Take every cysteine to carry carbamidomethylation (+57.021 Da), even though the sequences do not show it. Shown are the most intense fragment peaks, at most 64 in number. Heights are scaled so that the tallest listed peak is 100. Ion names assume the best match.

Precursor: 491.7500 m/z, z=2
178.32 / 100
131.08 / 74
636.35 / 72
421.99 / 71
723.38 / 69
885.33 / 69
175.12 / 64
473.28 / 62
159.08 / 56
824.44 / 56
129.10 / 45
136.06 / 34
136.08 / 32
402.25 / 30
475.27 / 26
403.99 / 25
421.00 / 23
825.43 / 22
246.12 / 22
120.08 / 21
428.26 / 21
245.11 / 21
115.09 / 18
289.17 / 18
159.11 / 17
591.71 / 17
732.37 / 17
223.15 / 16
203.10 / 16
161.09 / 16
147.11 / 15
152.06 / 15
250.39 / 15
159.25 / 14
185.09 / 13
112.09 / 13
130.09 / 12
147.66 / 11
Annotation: y_1 +R at 175.12; y_2 +N at 289.17; y_3 +L at 402.25; y_4 +A at 473.28; y_5 +Y at 636.35; y_6 +S at 723.38; y_7 +T at 824.44; b_2 +SA at 159.08; a_2 at 131.08; immonium R-NH3 at 112.09; immonium Y at 136.08
Proposed peptides:
  SATSYALNR 99%
Mods: none; Calculated monoisotopic mass: 981.4880 Da; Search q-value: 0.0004

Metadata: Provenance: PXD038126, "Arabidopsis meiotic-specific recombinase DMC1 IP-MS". Source species: Arabidopsis thaliana. Sample details: treatment: anti-FLAG immunoprecipitation. Digestion was done with trypsin. Spectra from Orbitrap Fusion Lumos, fragmentation method HCD.